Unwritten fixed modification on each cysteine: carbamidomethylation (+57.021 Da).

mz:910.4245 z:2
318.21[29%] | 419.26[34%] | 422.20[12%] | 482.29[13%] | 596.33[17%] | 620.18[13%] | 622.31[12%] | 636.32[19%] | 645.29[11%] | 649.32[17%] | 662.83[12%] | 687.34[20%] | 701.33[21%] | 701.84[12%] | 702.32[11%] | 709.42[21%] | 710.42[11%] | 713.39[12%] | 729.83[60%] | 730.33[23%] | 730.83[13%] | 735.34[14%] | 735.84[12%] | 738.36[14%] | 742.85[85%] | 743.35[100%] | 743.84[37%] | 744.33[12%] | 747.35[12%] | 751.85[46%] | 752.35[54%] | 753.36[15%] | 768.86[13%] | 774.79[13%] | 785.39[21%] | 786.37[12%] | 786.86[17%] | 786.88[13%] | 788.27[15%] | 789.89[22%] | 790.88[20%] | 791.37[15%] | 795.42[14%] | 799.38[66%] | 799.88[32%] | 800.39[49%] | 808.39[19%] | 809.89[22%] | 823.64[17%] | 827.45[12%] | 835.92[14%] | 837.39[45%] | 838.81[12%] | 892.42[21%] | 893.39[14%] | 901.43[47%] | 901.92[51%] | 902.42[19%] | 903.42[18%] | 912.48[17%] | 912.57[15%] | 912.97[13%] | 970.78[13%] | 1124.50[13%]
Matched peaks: 318.21: y2 | 419.26: y3 | 596.33: b5 | 709.42: b6 | 710.42: b6 13C | 751.85: b13++ | 901.43: precursor-H2O++
Assignment: QNPKQICSCDGLTIW 0.90
Formula: C77H122N22O25S2
Precursor error: -2.7 ppm
Intensity explained: 14%
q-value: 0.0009
Protein match: Copper chaperone for superoxide dismutase (CCS, O14618)
Neutral mass: 1818.834 Da

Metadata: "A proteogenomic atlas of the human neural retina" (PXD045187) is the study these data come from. Organism(s): Homo sapiens. Sample conditions: material: neural retina; clinical group: healthy (no visual impairment). Enzymatic digestion was performed using chymotrypsin. MS/MS acquired on timsTOF Pro 2. Expect fragment mass errors of up to 0.5 m/z.